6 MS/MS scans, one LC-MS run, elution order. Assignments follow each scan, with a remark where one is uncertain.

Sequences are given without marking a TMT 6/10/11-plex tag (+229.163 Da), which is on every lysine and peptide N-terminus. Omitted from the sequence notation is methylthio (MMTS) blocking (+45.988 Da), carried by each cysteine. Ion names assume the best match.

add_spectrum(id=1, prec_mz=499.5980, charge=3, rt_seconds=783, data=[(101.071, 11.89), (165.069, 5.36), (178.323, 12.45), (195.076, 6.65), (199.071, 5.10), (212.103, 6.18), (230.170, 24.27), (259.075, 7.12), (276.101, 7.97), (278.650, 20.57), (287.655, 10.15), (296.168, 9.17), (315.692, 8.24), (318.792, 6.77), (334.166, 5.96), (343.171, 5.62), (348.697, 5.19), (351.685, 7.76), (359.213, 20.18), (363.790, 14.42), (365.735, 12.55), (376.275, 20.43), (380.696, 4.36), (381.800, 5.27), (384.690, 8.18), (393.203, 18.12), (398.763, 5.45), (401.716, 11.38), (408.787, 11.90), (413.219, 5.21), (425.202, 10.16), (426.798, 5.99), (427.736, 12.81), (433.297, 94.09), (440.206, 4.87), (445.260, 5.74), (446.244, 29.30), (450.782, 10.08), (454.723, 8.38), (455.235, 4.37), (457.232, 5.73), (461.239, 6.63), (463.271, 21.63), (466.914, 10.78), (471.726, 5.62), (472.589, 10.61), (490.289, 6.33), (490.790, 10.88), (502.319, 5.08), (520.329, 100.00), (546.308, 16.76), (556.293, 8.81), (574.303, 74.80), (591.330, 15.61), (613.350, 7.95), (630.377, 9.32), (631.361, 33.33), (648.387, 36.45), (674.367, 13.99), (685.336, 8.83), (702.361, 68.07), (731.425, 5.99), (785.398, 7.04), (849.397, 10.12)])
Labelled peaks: {"376.275": "y1", "433.297": "y2", "520.329": "y3", "648.387": "y4", "359.213": "b1", "446.244": "b2", "574.303": "b3", "702.361": "b4", "849.397": "b5", "502.319": "y3-H2O", "630.377": "y4-H2O", "631.361": "y4-NH3", "315.692": "y4-H2O²⁺", "731.425": "y5-CH4SO", "556.293": "b3-H2O", "685.336": "b4-NH3", "785.398": "b5-CH4SO", "546.308": "a3", "674.367": "a4", "276.101": "QM(ox) internal", "101.071": "immonium Q", "230.170": "cleaved tag"}
Sequence: ESQQM(ox)QSGK - 0.99

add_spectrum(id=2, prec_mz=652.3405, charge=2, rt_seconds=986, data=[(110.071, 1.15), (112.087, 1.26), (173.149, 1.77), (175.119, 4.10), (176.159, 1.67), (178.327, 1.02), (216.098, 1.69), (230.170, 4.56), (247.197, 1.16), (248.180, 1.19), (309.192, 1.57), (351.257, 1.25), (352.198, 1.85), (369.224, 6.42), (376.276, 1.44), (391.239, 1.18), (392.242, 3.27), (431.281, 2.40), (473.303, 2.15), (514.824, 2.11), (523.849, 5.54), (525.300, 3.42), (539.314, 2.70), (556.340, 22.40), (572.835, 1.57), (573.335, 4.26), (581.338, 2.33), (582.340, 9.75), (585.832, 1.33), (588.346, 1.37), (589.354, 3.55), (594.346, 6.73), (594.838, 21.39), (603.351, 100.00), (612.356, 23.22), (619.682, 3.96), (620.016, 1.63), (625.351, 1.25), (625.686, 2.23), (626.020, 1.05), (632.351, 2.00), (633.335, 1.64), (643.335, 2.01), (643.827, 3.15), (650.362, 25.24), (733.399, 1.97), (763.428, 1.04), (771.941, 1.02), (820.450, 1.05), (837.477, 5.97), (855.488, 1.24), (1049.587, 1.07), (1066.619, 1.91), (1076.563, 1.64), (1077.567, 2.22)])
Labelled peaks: {"175.119": "y1", "369.224": "y3", "650.362": "y6", "473.303": "b2", "352.198": "y3-NH3", "632.351": "y6-H2O", "633.335": "y6-NH3", "733.399": "y7-H3PO4", "556.340": "b3-H3PO4", "837.477": "b6-H3PO4", "603.351": "prec-H3PO4²⁺", "643.335": "prec-H2O²⁺", "643.827": "prec-NH3²⁺", "112.087": "immonium R-NH3", "230.170": "cleaved tag"}
Sequence: SRT(ph)PPSPPR - 0.98

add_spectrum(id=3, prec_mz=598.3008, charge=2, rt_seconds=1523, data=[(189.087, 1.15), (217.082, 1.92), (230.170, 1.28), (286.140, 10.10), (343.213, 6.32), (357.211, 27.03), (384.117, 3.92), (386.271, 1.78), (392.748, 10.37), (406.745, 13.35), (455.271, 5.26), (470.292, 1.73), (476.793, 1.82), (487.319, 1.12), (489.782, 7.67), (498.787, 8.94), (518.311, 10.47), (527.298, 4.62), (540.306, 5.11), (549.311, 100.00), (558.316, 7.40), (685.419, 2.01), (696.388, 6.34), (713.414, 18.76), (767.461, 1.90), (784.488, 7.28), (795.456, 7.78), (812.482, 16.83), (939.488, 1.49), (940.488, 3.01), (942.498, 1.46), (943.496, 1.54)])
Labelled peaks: {"384.117": "y3", "386.271": "b1", "487.319": "b2", "713.414": "b4", "357.211": "b4²⁺", "812.482": "b5", "406.745": "b5²⁺", "455.271": "b6²⁺", "189.087": "y2-H3PO4", "286.140": "y3-H3PO4", "470.292": "b2-NH3", "696.388": "b4-NH3", "795.456": "b5-NH3", "489.782": "b7-H3PO4²⁺", "685.419": "a4", "784.488": "a5", "549.311": "prec-H3PO4²⁺", "230.170": "cleaved tag"}
Sequence: RTPEVPS(ph)T - 0.85; else RTPEVPST(ph) - 0.10
Positional isomers that this scan does not fully resolve.

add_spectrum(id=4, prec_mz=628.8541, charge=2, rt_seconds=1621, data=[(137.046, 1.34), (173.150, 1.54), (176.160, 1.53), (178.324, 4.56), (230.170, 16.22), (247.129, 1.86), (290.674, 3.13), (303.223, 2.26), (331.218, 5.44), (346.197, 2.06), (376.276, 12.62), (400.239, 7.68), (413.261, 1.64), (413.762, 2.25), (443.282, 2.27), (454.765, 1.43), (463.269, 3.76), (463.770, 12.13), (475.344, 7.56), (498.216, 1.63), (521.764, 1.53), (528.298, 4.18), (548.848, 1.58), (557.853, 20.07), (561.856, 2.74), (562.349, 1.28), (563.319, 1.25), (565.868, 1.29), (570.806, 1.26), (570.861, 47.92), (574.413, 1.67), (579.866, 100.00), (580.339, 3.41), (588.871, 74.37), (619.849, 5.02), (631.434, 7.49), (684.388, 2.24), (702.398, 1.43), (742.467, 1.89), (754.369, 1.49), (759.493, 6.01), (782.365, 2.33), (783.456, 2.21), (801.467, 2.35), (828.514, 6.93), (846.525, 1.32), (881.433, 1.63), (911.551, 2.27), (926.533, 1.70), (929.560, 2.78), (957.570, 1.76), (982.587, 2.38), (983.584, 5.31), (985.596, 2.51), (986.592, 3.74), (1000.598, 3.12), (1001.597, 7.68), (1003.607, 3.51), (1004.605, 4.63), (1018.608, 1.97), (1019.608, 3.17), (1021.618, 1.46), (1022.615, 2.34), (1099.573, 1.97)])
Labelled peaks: {"376.276": "y1", "475.344": "y2", "574.413": "y3", "631.434": "y4", "759.493": "y5", "331.218": "b1", "498.216": "b2", "782.365": "b5", "881.433": "b6", "742.467": "y5-NH3", "828.514": "y6-H3PO4", "400.239": "b2-H3PO4", "528.298": "b3-H3PO4", "684.388": "b5-H3PO4", "783.456": "b6-H3PO4", "303.223": "a1", "754.369": "a5", "579.866": "prec-H3PO4²⁺", "619.849": "prec-H2O²⁺", "230.170": "cleaved tag"}
Sequence: TS(ph)QGVVK - 0.95

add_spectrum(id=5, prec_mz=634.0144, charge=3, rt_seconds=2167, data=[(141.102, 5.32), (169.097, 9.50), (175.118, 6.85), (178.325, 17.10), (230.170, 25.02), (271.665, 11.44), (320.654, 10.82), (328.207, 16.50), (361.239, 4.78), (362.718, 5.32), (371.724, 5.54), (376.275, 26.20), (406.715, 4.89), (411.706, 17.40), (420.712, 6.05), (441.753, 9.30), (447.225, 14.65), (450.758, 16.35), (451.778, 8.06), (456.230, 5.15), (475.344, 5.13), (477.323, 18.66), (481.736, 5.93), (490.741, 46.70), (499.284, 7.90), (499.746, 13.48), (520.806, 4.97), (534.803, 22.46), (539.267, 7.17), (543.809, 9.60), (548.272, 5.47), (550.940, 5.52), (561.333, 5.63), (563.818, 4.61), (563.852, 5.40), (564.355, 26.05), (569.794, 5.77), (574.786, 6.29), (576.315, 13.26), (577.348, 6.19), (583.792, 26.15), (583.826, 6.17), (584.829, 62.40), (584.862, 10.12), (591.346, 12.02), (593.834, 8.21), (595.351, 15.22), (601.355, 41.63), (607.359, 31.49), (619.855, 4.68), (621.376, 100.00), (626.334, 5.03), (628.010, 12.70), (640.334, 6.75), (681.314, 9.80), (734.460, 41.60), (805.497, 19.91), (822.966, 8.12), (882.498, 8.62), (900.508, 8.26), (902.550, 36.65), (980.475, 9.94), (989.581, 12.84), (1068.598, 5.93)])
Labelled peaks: {"376.275": "y1", "477.323": "y2", "564.355": "y3", "621.376": "y4", "734.460": "y5", "805.497": "y6", "902.550": "y7", "451.778": "y7²⁺", "989.581": "y8", "320.654": "b3²⁺", "420.712": "b5²⁺", "456.230": "b6²⁺", "499.746": "b7²⁺", "548.272": "b8²⁺", "583.792": "b9²⁺", "640.334": "b10²⁺", "271.665": "b3-H3PO4²⁺", "328.207": "b4-H3PO4²⁺", "371.724": "b5-H3PO4²⁺", "411.706": "b5-H2O²⁺", "447.225": "b6-H2O²⁺", "900.508": "b7-H3PO4", "980.475": "b7-H2O", "450.758": "b7-H3PO4²⁺", "490.741": "b7-H2O²⁺", "499.284": "b8-H3PO4²⁺", "539.267": "b8-H2O²⁺", "1068.598": "b9-H3PO4", "534.803": "b9-H3PO4²⁺", "574.786": "b9-H2O²⁺", "591.346": "b10-H3PO4²⁺", "619.855": "b11-H3PO4²⁺", "601.355": "prec-H3PO4³⁺", "628.010": "prec-H2O³⁺", "141.102": "PA-CO internal", "169.097": "PA internal", "230.170": "cleaved tag"}
Sequence: S(ph)RSLSASPALGSTK - 0.65; else SRS(ph)LSASPALGSTK - 0.30
Positional isomers that this scan does not fully resolve.

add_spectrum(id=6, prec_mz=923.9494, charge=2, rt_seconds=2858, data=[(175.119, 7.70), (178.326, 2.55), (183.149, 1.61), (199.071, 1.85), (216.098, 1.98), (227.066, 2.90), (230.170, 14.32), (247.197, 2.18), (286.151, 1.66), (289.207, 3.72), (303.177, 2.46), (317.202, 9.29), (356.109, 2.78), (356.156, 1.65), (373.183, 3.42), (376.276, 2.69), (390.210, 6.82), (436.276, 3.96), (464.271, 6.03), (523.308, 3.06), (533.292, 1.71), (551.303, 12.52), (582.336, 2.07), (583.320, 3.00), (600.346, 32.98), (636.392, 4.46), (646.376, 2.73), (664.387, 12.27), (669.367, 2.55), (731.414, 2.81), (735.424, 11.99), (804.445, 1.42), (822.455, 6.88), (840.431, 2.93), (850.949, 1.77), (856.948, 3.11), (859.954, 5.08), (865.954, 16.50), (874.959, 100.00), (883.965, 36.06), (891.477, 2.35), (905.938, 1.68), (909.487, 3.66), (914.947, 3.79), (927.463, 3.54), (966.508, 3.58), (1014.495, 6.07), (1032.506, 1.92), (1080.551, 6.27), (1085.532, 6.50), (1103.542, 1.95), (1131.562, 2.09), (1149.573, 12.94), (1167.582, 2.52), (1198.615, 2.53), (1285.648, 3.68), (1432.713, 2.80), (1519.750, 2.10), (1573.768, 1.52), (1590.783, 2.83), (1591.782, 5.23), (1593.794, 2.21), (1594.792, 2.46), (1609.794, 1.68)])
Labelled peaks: {"175.119": "y1", "303.177": "y2", "390.210": "y3", "600.346": "y5", "317.202": "b1", "464.271": "b2", "551.303": "b3", "664.387": "b4", "735.424": "b5", "822.455": "b6", "909.487": "b7", "966.508": "b8", "1080.551": "b9", "286.151": "y2-NH3", "373.183": "y3-NH3", "582.336": "y5-H2O", "583.320": "y5-NH3", "669.367": "y6-H3PO4", "840.431": "y8-H3PO4", "927.463": "y9-H3PO4", "1014.495": "y10-H3PO4", "1085.532": "y11-H3PO4", "1198.615": "y12-H3PO4", "1285.648": "y13-H3PO4", "1432.713": "y14-H3PO4", "533.292": "b3-H2O", "646.376": "b4-H2O", "804.445": "b6-H2O", "891.477": "b7-H2O", "1149.573": "b10-H3PO4", "289.207": "a1", "436.276": "a2", "523.308": "a3", "636.392": "a4", "874.959": "prec-H3PO4²⁺", "914.947": "prec-H2O²⁺", "216.098": "SQ internal", "230.170": "cleaved tag"}
Sequence: SFSLASSGNS(ph)PISQR - 0.99

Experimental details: Derived from Mus musculus. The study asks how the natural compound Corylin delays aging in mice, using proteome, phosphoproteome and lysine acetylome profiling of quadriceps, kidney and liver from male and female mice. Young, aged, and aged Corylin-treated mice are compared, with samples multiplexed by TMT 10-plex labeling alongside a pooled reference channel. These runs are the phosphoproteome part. Experimental condition: strain: C57BL/6J; material: quadriceps muscle; extract: TiO2 phosphopeptide enrichment (acetyl-lysine flow-through); sex: male; mixed groups: young, aged, aged + Corylin, pooled reference. The peptides come from proteins digested with trypsin. Spectrometer: Orbitrap Fusion Lumos.